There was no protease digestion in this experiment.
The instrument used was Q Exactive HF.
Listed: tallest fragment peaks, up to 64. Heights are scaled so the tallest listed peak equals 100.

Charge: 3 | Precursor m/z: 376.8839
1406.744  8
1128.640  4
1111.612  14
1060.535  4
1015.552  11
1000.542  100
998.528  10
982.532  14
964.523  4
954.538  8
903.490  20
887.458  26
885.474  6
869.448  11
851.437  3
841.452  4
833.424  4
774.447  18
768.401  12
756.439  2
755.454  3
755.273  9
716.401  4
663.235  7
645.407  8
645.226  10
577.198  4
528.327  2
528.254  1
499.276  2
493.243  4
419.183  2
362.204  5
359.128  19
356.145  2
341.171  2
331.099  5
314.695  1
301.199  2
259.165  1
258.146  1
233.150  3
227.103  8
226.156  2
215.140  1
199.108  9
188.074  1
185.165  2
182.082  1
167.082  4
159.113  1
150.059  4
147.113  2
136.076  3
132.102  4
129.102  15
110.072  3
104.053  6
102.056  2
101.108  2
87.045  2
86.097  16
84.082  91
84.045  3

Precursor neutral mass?
That works out to 1127.630 Da: (m/z − 1.00728) × 3.

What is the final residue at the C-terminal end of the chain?
L/I, leucine or isoleucine.

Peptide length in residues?
9 residues in total.

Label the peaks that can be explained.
{"y1 +L": 132.102, "y2 +T": 233.150, "y5 +QRK": 645.407, "y6 +E": 774.447, "y7 +E": 903.490, "y8 +P": 1000.542, "b2 +KP": 226.156, "b6": 768.401, "b8^2 +KT": 499.276, "y2-H2O": 215.140, "y5-NH3^2": 314.695, "y6-H2O": 756.439, "y7-H2O": 885.474, "y8-H2O": 982.532, "a1": 101.108, "precursor": 1128.640, "internal-PEE": 356.145, "imm E-H2O": 84.045, "imm K-NH3": 84.082, "imm L/I": 86.097, "imm E": 102.056}

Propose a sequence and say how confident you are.
KPEEQRKTL
Posterior probability: 0.99